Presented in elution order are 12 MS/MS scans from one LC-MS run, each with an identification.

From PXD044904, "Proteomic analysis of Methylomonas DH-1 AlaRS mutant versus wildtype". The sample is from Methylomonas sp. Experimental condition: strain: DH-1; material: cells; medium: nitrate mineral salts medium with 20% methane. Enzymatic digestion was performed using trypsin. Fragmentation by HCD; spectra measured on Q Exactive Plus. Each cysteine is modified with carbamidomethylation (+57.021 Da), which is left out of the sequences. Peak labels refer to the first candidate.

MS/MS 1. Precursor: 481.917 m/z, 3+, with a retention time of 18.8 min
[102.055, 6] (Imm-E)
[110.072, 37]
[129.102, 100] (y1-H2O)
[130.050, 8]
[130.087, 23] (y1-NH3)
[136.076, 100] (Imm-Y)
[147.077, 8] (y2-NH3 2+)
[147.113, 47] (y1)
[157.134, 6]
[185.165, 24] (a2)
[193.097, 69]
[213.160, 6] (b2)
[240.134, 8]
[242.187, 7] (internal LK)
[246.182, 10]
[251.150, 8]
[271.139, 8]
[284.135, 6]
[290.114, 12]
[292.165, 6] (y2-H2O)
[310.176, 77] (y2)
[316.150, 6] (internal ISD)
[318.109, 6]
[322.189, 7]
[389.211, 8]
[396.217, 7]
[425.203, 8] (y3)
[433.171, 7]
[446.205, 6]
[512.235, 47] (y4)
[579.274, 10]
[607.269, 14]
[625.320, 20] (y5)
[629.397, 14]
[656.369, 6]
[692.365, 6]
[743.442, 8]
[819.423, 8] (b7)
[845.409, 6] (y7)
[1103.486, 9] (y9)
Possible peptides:
#1 VLKEEGYISDYK: 99%
From protein: Small ribosomal subunit protein uS8 (rpsH, A0A291INL2); Order not fixed by the main ion series: V1-L2, G6-Y7

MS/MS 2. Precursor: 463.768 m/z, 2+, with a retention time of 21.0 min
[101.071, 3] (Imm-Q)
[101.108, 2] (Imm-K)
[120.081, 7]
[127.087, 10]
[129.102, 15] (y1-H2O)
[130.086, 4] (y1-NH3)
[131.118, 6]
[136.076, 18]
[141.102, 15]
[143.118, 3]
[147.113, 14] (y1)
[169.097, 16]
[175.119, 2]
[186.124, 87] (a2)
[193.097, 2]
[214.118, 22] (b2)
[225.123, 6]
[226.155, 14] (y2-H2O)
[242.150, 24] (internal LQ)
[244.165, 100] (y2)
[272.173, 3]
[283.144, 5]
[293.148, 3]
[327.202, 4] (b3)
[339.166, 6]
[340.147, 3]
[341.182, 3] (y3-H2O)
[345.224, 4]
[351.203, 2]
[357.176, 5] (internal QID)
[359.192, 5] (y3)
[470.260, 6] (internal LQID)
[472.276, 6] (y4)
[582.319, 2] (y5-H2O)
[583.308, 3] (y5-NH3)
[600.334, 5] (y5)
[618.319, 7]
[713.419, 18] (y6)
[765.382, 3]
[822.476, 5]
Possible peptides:
#1 NVLQIDPK: 99%
Order not fixed by the main ion series: N1-V2

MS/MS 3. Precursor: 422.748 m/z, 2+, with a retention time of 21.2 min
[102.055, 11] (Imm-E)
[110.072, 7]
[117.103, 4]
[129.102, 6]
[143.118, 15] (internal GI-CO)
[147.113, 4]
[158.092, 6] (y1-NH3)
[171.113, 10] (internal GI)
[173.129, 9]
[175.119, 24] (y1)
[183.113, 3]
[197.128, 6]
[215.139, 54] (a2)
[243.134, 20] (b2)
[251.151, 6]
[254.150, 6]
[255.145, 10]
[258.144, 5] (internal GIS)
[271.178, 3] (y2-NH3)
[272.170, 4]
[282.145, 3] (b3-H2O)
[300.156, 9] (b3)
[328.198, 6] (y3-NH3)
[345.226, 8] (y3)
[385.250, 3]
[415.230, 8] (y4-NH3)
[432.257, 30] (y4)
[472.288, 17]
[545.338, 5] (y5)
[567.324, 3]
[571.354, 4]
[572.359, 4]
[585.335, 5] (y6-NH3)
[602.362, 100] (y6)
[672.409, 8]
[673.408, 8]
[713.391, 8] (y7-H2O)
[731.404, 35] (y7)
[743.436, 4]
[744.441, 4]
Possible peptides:
#1 LEGISGLR: 99%
From protein: DNA gyrase subunit A (gyrA, A0A177N841); Order not fixed by the main ion series: G6-L7

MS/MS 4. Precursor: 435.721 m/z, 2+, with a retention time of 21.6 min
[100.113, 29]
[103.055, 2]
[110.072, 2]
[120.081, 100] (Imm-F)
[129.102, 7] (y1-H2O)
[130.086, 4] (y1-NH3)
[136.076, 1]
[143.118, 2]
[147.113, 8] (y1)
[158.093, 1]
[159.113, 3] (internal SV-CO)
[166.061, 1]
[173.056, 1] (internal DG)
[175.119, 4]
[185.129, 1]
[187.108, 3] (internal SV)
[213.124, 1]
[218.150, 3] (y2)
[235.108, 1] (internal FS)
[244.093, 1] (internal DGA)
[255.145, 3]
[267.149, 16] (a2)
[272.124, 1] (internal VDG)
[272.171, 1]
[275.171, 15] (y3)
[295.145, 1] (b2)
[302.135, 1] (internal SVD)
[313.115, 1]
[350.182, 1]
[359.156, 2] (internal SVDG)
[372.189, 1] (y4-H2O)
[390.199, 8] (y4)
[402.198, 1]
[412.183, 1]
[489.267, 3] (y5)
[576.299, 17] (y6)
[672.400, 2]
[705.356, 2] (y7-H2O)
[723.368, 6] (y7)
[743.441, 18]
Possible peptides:
#1 FFSVDGAK: 99%
Order not fixed by the main ion series: none

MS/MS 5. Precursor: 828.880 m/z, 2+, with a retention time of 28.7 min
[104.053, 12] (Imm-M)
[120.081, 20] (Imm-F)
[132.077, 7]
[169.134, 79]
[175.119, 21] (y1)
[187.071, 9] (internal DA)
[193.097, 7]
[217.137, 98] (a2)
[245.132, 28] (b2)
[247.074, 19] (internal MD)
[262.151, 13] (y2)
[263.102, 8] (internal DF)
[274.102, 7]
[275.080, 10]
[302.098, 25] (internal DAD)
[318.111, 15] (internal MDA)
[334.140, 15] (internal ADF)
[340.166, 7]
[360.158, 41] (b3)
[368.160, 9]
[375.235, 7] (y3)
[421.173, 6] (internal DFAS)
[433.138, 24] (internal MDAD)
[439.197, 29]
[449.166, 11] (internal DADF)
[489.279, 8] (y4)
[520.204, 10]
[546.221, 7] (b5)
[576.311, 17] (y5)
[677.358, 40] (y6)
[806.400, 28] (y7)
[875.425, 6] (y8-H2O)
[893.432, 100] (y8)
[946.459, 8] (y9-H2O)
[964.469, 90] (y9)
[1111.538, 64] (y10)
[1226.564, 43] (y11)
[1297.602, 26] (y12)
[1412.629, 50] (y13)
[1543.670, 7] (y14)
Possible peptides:
#1 IMDADFASETSNLSR: 99%
Order not fixed by the main ion series: none

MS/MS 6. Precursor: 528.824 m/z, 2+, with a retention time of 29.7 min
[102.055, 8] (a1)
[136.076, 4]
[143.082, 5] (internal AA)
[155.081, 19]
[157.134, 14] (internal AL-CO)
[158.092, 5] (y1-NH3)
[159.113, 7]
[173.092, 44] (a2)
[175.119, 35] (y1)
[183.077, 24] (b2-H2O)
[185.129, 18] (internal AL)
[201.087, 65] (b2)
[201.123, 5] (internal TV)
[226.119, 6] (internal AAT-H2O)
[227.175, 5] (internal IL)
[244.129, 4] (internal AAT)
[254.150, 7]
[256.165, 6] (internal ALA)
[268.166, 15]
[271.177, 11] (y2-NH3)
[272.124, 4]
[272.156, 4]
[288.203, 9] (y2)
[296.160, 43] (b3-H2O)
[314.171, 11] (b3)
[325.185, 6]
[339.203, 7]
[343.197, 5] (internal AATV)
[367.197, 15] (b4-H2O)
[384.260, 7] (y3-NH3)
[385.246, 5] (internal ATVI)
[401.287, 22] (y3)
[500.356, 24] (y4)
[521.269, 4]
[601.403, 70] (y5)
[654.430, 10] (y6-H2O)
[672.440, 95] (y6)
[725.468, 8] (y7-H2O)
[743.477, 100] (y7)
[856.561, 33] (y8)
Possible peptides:
#1 EALAATVILR: 99%
Order not fixed by the main ion series: E1-A2

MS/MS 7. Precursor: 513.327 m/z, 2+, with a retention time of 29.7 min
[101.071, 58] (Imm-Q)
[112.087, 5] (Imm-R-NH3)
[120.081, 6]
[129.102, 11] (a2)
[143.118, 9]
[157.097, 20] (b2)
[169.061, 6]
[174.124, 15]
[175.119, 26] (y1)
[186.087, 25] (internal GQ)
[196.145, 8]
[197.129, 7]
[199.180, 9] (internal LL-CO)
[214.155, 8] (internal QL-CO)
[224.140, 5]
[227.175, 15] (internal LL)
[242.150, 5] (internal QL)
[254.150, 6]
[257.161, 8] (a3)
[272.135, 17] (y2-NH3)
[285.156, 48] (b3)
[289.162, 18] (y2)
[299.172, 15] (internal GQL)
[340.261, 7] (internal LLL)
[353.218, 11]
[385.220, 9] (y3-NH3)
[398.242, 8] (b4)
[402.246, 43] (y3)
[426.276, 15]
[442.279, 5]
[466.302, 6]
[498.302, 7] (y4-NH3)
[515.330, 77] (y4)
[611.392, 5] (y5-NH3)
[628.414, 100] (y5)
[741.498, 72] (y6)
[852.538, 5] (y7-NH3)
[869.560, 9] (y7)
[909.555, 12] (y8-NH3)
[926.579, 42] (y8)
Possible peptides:
#1 VGQLLLLNR: 99%
Order not fixed by the main ion series: none

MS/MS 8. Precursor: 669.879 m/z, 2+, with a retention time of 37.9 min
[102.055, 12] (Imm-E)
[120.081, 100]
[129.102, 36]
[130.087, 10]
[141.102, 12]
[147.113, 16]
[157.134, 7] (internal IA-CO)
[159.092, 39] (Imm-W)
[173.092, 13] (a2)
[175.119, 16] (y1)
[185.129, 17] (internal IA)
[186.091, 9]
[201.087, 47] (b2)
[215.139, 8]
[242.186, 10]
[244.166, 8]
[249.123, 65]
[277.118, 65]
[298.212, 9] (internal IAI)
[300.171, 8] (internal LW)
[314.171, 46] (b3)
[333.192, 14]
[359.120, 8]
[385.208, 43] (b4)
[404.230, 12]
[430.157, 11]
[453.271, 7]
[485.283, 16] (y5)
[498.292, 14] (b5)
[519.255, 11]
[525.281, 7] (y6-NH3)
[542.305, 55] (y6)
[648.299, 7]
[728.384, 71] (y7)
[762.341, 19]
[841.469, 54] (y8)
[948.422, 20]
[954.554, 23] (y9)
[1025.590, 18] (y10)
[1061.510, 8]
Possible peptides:
#1 AEIAILWGPAAAR: 99%
Order not fixed by the main ion series: A1-E2, P9-A12

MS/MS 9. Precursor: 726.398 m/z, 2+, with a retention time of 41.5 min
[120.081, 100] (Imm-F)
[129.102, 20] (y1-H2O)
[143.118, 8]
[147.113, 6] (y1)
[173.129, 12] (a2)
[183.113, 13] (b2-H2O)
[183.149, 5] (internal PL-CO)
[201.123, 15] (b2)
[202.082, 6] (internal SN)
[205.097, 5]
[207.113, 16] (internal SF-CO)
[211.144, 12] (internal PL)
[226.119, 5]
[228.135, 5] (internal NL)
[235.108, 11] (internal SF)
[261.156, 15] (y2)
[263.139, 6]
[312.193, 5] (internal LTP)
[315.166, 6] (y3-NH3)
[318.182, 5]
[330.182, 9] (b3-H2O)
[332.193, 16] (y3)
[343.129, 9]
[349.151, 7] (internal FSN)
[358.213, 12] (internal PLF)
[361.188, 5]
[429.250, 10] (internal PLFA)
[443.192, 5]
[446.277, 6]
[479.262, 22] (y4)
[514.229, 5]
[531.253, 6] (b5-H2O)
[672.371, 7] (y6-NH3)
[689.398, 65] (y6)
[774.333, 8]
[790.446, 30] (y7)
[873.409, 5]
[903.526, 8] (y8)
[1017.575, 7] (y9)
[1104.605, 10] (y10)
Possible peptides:
#1 ISFSNLTPLFANK: 99%
Order not fixed by the main ion series: I1-S2, P8-L9

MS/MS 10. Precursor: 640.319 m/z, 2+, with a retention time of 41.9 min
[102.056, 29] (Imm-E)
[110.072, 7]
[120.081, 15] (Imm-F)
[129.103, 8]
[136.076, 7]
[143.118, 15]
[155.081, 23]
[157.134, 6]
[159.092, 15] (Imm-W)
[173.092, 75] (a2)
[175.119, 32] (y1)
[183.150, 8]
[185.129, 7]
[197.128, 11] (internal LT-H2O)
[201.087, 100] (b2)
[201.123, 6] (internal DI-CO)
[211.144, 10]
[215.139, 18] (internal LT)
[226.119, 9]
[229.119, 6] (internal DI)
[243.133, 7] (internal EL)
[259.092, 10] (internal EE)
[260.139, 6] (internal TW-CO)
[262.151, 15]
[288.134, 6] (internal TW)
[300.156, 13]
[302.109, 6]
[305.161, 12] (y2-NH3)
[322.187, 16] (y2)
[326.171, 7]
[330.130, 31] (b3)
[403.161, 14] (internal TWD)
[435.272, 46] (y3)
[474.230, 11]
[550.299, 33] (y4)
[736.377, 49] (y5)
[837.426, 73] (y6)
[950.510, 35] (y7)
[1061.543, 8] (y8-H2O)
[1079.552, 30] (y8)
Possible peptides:
#1 AEELTWDIFR: 99%
From protein: Phosphomethylpyrimidine synthase (thiC, A0A177NC17); Order not fixed by the main ion series: A1-E2

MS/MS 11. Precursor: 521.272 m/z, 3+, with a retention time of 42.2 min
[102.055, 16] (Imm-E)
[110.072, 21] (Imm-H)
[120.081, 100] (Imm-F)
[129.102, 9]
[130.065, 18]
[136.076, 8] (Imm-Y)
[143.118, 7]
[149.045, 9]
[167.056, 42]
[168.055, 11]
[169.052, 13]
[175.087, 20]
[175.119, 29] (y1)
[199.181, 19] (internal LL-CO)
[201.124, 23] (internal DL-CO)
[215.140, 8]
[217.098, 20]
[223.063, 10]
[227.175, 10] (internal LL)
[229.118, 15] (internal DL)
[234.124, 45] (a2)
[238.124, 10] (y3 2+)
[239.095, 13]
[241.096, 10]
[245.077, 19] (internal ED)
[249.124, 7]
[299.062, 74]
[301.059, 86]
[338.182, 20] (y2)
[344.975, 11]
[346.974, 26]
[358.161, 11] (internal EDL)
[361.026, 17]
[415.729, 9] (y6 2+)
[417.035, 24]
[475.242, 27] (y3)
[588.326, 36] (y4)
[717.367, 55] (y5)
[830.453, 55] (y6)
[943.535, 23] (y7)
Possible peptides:
#1 NFEDLLLELHYR: 99%
Order not fixed by the main ion series: N1-L5

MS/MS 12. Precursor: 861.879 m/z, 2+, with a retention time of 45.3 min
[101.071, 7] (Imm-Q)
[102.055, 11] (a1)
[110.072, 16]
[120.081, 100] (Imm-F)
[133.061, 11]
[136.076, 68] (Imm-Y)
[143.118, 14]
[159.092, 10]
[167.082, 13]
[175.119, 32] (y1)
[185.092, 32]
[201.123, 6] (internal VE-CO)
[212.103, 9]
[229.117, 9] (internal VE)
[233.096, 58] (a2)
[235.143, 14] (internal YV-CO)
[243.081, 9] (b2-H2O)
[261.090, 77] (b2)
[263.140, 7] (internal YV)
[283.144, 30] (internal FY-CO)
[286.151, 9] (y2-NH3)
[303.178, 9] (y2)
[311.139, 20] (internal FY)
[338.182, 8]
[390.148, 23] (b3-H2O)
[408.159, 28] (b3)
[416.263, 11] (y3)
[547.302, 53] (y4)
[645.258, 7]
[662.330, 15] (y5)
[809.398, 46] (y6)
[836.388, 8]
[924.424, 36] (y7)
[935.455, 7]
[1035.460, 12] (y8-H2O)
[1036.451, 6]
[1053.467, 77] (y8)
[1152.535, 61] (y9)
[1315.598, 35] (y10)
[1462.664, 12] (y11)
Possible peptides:
#1 EMFYVEDFDMLQR: 99%
From protein: Na(+)-translocating NADH-quinone reductase subunit F (nqrF, A0AA91DFC9); Order not fixed by the main ion series: E1-M2